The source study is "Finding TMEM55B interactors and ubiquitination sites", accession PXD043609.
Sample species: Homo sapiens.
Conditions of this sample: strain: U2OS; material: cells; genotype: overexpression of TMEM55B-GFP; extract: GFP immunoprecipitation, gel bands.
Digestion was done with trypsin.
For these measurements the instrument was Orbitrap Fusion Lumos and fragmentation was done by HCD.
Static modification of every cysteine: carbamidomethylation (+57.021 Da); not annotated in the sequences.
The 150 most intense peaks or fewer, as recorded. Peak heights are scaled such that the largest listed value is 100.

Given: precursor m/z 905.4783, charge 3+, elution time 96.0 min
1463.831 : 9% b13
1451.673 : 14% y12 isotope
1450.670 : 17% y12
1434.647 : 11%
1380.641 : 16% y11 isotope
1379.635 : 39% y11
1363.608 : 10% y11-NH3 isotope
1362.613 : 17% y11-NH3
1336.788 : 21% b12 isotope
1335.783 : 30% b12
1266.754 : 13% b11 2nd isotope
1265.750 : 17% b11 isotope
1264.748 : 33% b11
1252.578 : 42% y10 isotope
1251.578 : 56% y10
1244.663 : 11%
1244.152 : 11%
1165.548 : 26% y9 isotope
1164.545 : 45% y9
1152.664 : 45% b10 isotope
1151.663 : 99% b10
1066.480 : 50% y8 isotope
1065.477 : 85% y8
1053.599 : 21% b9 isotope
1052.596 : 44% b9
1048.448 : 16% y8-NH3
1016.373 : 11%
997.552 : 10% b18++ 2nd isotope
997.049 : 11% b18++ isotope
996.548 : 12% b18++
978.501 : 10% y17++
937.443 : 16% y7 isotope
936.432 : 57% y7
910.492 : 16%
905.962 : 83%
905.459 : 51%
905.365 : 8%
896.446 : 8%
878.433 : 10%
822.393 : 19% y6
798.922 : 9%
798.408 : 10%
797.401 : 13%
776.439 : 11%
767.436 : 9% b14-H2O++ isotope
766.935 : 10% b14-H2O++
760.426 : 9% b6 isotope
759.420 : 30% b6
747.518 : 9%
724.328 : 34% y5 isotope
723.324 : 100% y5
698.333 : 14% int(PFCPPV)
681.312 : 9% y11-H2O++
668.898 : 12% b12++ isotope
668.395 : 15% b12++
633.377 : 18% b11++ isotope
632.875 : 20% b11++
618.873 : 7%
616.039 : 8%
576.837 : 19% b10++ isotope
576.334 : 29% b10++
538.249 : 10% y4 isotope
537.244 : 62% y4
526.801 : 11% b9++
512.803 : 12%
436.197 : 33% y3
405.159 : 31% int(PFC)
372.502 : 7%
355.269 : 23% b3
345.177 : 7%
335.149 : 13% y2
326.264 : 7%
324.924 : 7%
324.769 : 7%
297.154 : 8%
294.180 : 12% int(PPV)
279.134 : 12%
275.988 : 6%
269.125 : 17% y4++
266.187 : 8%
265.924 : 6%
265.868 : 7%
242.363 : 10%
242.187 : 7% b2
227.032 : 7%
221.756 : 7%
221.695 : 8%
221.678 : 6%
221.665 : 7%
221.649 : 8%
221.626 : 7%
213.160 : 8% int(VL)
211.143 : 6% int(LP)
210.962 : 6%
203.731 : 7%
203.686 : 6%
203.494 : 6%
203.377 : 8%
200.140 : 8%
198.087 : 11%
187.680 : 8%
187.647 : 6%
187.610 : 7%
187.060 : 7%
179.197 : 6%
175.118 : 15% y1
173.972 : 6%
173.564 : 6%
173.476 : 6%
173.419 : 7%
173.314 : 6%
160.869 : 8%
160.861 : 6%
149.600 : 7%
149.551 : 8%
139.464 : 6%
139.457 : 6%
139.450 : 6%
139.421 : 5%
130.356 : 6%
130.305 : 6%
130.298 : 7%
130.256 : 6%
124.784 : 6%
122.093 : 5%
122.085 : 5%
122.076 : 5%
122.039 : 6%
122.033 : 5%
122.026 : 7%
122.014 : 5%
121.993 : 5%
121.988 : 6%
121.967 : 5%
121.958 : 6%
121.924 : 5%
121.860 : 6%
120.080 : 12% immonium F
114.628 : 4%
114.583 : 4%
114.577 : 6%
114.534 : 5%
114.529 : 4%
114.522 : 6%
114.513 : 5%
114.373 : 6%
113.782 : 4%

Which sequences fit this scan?
KLLPFCPPVVLAQSVENVWTTCR
Probability correct: 0.99

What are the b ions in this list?
b2, b3, b6, b9, b10, b11, b12, b13 and b18.